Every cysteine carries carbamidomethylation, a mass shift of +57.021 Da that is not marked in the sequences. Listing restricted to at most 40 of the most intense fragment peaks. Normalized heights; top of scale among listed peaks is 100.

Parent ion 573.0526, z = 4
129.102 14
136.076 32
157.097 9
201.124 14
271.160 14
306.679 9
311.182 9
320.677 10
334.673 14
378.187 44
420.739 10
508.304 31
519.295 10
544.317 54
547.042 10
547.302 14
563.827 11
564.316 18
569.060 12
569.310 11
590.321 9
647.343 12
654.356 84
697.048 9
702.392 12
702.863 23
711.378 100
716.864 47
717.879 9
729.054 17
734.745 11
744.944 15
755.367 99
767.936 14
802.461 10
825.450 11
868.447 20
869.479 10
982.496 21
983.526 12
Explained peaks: 711.378: y12++; 755.367: b7; 654.356: y11++; 378.187: b7++; 136.076: imm(Y); 508.304: y9++; 702.863: y12-NH3++; 982.496: b9; 868.447: b8; 564.316: y10-NH3++; 129.102: y1-H2O; 563.827: y10-H2O++; 569.310: b5; 320.677: b6++; 157.097: a2
Best candidate: SPDRLADINYEGRLEAVSRK
Confidence in the match: 90%
Chemical formula: C97H161N31O33
Theoretical neutral mass: 2288.1873 Da
Precursor error: -2.6 ppm
Intensity explained: 59%
Cleavages seen: 6 of 19
Source protein: Nuclear pore complex protein Nup98-Nup96 (NUP98, P52948)
Order taken from the database: S1-L5, Y10-E11, G12-K20

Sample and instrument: Taxonomy: Homo sapiens. The digestion used trypsin. Peptides were fragmented with HCD.